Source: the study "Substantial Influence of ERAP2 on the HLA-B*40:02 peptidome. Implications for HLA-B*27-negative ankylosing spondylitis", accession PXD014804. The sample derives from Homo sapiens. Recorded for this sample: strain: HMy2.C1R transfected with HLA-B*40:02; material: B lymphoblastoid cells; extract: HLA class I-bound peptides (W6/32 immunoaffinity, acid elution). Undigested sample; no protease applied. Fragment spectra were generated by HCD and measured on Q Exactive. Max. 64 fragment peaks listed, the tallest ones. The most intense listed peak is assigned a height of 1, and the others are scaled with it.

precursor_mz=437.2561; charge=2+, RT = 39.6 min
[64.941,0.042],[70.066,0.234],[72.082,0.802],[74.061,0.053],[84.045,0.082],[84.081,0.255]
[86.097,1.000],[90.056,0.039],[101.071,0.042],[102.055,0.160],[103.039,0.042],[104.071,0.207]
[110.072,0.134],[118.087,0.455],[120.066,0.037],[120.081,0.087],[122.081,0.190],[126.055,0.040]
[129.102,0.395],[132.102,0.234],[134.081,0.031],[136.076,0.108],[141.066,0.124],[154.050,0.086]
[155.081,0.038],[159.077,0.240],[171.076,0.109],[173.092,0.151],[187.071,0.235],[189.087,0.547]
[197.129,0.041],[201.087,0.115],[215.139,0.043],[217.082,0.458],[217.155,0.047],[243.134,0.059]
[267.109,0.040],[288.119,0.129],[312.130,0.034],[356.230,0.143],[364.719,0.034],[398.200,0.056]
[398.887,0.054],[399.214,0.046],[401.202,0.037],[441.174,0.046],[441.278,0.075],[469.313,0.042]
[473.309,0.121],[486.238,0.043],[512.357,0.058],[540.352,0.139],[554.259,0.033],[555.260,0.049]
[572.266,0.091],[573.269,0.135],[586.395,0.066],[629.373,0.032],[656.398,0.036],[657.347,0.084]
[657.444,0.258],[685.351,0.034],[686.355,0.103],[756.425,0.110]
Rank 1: SEAIKGAVV (secure, 99%)
Modified residues: none | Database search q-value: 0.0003 | Observed mass: 872.498 Da | Residues whose order the peaks leave open: S1-E2, K5-A7
Annotated peaks: 72.082 is imm(V); 84.045 is imm(E-H2O); 84.081 is imm(K-NH3); 86.097 is imm(L/I); 102.055 is imm(E); 118.087 is y1; 173.092 is internal EA-CO; 189.087 is a2; 201.087 is internal EA; 217.082 is b2; 217.155 is y2; 288.119 is b3; 356.230 is internal KGAV; 401.202 is b4; 473.309 is y5; 586.395 is y6; 756.425 is b8